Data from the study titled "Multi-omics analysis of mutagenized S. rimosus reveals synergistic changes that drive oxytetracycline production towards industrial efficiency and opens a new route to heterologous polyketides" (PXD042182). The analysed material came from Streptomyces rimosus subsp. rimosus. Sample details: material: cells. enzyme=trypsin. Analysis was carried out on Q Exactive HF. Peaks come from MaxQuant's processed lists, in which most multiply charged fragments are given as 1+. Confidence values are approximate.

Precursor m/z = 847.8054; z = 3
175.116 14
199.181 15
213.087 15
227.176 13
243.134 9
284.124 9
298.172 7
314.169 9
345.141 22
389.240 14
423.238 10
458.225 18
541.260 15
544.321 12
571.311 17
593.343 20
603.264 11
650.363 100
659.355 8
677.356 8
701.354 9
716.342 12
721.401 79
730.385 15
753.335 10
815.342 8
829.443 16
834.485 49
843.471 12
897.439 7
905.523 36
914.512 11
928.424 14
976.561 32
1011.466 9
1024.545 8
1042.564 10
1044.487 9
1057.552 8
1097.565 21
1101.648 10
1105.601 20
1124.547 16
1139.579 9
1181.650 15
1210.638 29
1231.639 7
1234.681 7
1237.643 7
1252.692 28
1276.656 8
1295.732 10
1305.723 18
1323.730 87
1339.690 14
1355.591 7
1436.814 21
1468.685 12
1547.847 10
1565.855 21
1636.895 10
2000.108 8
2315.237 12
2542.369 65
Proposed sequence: LLTVDIRPASDAALEAALAGGITFR
Confidence: near certain, 99%
Elemental formula: C113H189N31O35 | Calculated monoisotopic mass: 2540.3962 Da | Cleavages seen: 13 of 24 | Protein match: NH(3)-dependent NAD(+) synthetase (nadE1, A0ABY3YY40) | Position in protein: 109-133 | Measured neutral mass: 2540.394 Da
Peak assignments:
650.36 → y6
1323.73 → b13
721.40 → y7
834.49 → y8
905.52 → y9
976.56 → y10
1252.69 → b12
345.14 → internal ASDA
1436.81 → b14
1565.86 → b15
1105.60 → y11
593.34 → y5
1305.72 → b13-H2O
199.18 → a2
1181.65 → b11
227.18 → b2
2315.24 → y23
423.24 → y3
1547.85 → b15-H2O
1295.73 → a13
1636.90 → b16
243.13 → internal LE
2000.11 → y20
1234.68 → b12-H2O